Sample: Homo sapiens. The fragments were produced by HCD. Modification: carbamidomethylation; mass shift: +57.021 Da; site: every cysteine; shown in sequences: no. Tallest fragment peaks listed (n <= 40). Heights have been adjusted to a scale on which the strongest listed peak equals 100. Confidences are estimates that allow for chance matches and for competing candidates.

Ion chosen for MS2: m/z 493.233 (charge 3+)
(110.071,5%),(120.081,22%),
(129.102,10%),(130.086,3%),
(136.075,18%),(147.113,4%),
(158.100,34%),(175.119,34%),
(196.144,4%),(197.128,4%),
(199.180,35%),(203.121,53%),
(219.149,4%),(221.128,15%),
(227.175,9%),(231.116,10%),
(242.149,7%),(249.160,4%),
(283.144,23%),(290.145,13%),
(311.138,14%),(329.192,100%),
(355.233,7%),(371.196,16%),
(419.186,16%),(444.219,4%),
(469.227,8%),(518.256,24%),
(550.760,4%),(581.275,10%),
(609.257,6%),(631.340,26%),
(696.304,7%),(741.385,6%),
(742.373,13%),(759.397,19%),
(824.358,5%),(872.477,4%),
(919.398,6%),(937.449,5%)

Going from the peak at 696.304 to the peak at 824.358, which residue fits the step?
Delta = 128.054; match: glutamine (Q) (residue mass 128.059).

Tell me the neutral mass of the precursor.
1476.677 Da, from (m/z − 1.00728) × 3.

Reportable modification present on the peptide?
No, there is none to report.

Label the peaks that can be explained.
mz,ion
175.119,y1 +R
329.192,y3 +PG
444.219,y4 +D
581.275,y5 +H
696.304,y6 +D
824.358,y7 +Q
937.449,y8 +L
469.227,y8 2+
550.760,y9 2+ +Y
231.116,b2 +MV
203.121,a2
242.149,LQ internal
283.144,FY-CO internal
311.138,FY internal
110.071,immonium H
120.081,immonium F
136.075,immonium Y

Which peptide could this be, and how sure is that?
MVFYLQDHDPGR
Estimated confidence: firm

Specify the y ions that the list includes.
y1, y3, y4, y5, y6, y7, y8 and y9.

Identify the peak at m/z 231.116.
Peak at m/z 231.116, assigned b2: the first 2 residues (MV), charge 1+.

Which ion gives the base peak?
m/z 329.192 represents y3, namely the last 3 residues (PGR), charge 1+.